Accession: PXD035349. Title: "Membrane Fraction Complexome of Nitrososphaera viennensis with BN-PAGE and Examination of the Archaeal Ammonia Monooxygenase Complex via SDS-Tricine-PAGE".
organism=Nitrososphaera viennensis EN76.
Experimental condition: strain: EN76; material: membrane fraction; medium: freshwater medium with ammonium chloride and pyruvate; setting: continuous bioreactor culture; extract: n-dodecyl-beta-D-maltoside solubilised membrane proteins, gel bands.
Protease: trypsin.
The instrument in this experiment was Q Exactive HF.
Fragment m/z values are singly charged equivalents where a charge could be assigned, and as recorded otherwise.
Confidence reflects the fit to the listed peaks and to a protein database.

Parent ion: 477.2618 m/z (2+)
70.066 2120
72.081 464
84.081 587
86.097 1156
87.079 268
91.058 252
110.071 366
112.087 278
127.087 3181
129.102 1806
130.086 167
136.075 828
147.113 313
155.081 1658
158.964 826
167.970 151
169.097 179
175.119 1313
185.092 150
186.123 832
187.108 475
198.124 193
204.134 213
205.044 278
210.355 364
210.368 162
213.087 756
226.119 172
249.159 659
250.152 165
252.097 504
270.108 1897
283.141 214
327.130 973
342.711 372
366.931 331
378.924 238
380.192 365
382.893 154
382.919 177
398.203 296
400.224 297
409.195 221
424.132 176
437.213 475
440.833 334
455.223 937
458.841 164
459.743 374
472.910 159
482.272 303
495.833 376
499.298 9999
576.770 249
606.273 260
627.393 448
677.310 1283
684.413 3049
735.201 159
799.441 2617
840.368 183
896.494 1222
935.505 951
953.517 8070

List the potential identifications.
GPDGKPQVR
ID confidence: confident

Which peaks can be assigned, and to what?
immonium P: 70.066
immonium V: 72.081
immonium K-NH3: 84.081
immonium R-NH3: 112.087
a2: 127.087
b2: 155.081
y1: 175.119
int. PD-CO: 185.092
int. GK: 186.123
int. PQ-CO: 198.124
int. PD: 213.087
int. PQ: 226.119
y4 2+: 250.152
b3-H2O: 252.097
b3: 270.108
b4: 327.130
y6 2+: 342.711
int. PDGK: 398.203
y7 2+: 400.224
b5-H2O: 437.213
b5: 455.223
y4-NH3: 482.272
y4: 499.298
y5: 627.393
y6: 684.413
y7: 799.441
y8: 896.494
prec: 953.517

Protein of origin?
Heat shock protein Hsp20 (hsp20-4, A0A060HNB5), residues 73 to 81.

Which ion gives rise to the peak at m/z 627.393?
m/z 627.393: y5, the last 5 residues (KPQVR), charge 1+.

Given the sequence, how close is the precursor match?
m/z calculated: 477.2618. Resulting error: 0.0 ppm.

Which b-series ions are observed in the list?
b2, b3, b4 and b5.